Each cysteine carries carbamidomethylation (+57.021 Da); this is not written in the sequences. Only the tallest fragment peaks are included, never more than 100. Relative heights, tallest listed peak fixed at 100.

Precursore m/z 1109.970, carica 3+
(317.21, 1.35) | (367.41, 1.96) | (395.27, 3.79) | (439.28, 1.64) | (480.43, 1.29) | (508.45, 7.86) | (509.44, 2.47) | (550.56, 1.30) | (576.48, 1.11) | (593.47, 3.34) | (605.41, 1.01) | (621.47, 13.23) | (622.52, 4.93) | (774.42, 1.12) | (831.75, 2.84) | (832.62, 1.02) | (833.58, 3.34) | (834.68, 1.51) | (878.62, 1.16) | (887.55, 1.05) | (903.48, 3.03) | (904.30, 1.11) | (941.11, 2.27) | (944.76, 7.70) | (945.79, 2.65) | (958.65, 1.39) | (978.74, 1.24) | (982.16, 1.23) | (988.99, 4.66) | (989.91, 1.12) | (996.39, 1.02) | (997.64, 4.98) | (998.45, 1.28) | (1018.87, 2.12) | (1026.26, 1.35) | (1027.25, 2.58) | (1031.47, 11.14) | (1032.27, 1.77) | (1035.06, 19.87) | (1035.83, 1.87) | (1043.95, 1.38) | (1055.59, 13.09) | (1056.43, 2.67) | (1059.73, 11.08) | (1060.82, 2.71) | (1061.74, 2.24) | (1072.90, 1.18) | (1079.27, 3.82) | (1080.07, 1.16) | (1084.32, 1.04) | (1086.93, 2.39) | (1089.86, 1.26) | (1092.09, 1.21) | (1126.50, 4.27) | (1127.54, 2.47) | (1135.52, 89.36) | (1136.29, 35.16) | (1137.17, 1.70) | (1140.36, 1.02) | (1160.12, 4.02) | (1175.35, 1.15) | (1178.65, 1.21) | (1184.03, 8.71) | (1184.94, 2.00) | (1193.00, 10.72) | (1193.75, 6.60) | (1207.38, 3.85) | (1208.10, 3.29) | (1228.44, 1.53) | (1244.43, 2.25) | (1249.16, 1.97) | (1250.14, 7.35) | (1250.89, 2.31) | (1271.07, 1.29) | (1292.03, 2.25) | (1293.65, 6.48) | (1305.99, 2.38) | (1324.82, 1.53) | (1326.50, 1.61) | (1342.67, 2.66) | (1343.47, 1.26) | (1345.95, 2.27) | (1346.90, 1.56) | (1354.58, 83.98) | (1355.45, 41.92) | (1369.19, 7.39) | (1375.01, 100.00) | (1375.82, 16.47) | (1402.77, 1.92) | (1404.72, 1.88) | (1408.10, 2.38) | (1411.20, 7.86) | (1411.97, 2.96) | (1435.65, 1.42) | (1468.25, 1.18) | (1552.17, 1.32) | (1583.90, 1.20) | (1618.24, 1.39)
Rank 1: LLPALLPLLDPPVPTGASVCAAHLIVATGHVSK (prob. 0.90)
Calculated mass: 3326.8788 Da; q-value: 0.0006; Species: Trypanosoma brucei
Explained peaks:
| m/z | ion |
|---|---|
| 1086.93 | y22^2+ |
| 1135.52 | y23^2+ |
| 1193.00 | y24^2+ |
| 1305.99 | y26^2+ |
| 1354.58 | y27^2+ |
| 941.11 | y28^3+ |
| 1035.06 | y31^3+ |
| 395.27 | b4 |
| 508.45 | b5 |
| 621.47 | b6 |
| 944.76 | b9 |
| 1059.73 | b10 |
| 1055.59 | b32-18^3+ |
| 1184.03 | y24-18^2+ or y24-17^2+ |
| 622.52 | b6 iso1 |
| 945.79 | b9 iso1 |
| 1060.82 | b10 iso1 |

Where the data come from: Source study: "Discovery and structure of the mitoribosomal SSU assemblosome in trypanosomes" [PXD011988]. Source organism: Trypanosoma brucei brucei TREU927. The sample: strain: TREU927; material: affinity-purified mitoribosomal small subunit assembly intermediate. Protease used: trypsin. Instrument = LTQ Orbitrap Elite. Low-resolution MS/MS; allow 0.5 m/z on fragment masses.